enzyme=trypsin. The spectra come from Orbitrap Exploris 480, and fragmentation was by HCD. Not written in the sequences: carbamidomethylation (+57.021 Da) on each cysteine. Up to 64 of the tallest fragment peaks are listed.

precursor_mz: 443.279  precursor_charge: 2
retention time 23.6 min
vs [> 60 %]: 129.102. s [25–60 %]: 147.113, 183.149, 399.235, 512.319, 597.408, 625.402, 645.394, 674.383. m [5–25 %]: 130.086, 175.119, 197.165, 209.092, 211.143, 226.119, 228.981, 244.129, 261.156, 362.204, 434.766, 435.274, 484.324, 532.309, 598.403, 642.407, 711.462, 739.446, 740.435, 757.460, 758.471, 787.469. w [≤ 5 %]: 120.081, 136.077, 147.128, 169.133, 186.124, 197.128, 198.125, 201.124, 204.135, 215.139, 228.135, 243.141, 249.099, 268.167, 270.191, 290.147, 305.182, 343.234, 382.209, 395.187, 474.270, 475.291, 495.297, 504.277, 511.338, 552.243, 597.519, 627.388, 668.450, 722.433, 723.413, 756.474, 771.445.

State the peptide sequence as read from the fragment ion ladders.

The neutral mass is 884.543 Da for the 2+ precursor at m/z 443.279.

The b ladder begins at 1.007 (a proton) and is read from the N-terminus:
b2 270.191: +269.184 = perhaps L/I + R (order unknown)
b3 399.235: +129.044 = E
b4 512.319: +113.084 = L/I
b5 625.402: +113.083 = L/I
b6 739.446: +114.044 = N
Interval from the last b ion to the full peptide (MH+ less H2O): 128.09 = K

These singly charged ions give only part of the sequence: [269.184]ELLNK. Read L as L or I.

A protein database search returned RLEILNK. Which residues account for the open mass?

RL weighs 269.185, for the gap of 269.184.
The peptide's calculated mass is 884.544 Da.

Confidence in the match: strong, 95%
Fragment annotation:
129.102: y1-H2O
512.319: b4
625.402: b5
147.113: y1
597.408: a5
399.235: b3
739.446: b6
261.156: y2
130.086: y1-NH3
244.129: y2-NH3
484.324: a4
434.766: parent-NH3(2+)
495.297: b4-NH3
382.209: b3-NH3
270.191: b2